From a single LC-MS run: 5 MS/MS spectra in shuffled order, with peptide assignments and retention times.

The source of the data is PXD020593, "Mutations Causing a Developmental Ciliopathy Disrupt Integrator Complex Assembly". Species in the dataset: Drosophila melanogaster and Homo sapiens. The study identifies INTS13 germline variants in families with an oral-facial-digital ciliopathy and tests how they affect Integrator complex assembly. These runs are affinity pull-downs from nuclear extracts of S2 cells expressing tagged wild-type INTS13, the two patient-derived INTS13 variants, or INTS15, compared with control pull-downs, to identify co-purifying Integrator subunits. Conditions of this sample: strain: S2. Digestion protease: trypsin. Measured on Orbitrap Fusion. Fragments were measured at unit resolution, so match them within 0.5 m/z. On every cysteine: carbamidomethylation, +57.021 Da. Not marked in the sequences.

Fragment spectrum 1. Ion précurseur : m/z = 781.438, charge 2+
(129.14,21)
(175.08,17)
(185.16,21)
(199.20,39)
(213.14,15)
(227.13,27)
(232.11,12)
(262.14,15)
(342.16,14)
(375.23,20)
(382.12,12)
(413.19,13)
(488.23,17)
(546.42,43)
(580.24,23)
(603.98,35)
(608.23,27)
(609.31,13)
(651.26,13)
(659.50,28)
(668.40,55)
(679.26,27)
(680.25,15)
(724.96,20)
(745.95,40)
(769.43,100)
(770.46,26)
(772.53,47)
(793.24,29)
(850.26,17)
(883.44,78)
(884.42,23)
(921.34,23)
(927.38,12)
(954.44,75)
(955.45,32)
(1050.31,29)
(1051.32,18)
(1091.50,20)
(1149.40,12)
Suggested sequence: LIEDHANPALLSLR
Estimated probability: 99%
Annotation: y1 at 175.08, y3 at 375.23, y4 at 488.23, y7 at 769.43, y8 at 883.44, y9 at 954.44, y10 at 1091.50, y10^2+ at 546.42, y11^2+ at 603.98, y12^2+ at 668.40, y13^2+ at 724.96, b2 at 227.13, b5 at 608.23, b6 at 679.26, b7 at 793.24, y12-18^2+ at 659.50, a2 at 199.20, a5 at 580.24, a6 at 651.26, precursor-18^2+ at 772.53, b5 isotope at 609.31, b6 isotope at 680.25, y7 isotope at 770.46, y8 isotope at 884.42, y9 isotope at 955.45
Recorded at 22.4 min

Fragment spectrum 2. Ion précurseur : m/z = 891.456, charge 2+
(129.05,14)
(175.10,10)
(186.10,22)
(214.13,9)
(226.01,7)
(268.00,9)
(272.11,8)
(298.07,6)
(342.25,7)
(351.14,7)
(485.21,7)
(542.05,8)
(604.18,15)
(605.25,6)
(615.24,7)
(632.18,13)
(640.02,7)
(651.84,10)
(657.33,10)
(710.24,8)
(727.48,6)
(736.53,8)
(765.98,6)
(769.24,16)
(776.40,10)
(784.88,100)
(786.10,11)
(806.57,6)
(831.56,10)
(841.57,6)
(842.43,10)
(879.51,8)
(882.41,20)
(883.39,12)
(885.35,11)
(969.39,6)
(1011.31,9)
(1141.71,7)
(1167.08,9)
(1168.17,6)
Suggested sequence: NVPGLYQQLHQNQSR
Estimated probability: 99%
Annotation: y1 at 175.10, y5 at 632.18, y6 at 769.24, y12^2+ at 736.53, y13^2+ at 784.88, b2 at 214.13, y5-17 at 615.24, y12-18^2+ at 727.48, b4-17 at 351.14, a2 at 186.10
Recorded at 16.3 min

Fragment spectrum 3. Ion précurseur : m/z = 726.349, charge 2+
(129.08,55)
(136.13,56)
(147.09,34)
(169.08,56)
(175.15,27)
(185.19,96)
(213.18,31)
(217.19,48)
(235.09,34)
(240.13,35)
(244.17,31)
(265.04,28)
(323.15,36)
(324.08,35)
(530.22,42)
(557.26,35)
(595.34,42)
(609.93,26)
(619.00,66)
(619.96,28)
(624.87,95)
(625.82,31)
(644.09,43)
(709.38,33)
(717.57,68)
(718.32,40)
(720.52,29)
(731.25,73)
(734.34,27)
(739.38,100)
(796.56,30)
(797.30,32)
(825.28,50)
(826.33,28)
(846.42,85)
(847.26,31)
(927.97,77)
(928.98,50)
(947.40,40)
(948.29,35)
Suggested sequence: LVYEDTQEETPK
Estimated probability: 99%
Annotation: y1 at 147.09, y2 at 244.17, y6 at 731.25, y8 at 947.40, b2 at 213.18, y1-18 at 129.08, a2 at 185.19, precursor-18^2+ at 717.57, imm(Y) at 136.13
Recorded at 15.3 min

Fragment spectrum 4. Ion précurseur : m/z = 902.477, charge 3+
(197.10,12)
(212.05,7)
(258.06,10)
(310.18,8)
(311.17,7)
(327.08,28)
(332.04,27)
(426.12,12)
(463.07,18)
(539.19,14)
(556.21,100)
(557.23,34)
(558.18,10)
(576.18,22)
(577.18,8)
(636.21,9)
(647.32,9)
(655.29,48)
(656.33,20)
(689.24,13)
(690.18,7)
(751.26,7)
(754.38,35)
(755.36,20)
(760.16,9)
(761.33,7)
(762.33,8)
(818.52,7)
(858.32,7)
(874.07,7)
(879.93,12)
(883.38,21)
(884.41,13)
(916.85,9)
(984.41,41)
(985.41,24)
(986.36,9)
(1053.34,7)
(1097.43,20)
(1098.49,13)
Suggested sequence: DTDMILANPVLPNDVLTEVVPGNIR
Estimated probability: 99%
Annotation: y5 at 556.21, y6 at 655.29, y7 at 754.38, y8 at 883.38, y9 at 984.41, y10 at 1097.43, y14^2+ at 762.33, y15^2+ at 818.52, y17^2+ at 916.85, b3 at 332.04, b4 at 463.07, b5 at 576.18, b6 at 689.24, b7 at 760.16, y5-17 at 539.19, y12-18^2+ at 647.32, b10-17 at 1053.34, y5 isotope at 557.23, b5 isotope at 577.18, b6 isotope at 690.18, y8 isotope at 884.41, y9 isotope at 985.41, y10 isotope at 1098.49
Recorded at 39.6 min

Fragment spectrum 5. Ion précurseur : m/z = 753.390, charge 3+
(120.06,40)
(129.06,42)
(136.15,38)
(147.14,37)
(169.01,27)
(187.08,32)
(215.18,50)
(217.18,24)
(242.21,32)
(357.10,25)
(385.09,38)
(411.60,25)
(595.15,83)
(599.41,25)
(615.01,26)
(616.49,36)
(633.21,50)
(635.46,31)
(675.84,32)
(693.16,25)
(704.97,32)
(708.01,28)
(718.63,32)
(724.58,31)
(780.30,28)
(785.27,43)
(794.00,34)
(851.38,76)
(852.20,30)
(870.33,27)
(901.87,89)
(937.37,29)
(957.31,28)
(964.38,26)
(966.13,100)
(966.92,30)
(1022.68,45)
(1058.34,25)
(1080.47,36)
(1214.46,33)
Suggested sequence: VDIGATDTASISYLAFEAASKK
Estimated probability: 99%
Annotation: y1 at 147.14, y4^2+ at 217.18, y6 at 633.21, y7 at 780.30, y8 at 851.38, y9 at 964.38, y11 at 1214.46, y13^2+ at 708.01, y15^2+ at 794.00, y17^2+ at 901.87, y18^2+ at 937.37, y19^2+ at 966.13, y20^2+ at 1022.68, y21^2+ at 1080.47, b2 at 215.18, b4 at 385.09, y1-18 at 129.06, a2 at 187.08, a4 at 357.10, y19-18^2+ or y19-17^2+ at 957.31, imm(F) at 120.06, imm(Y) at 136.15, y8 isotope at 852.20
Recorded at 59.2 min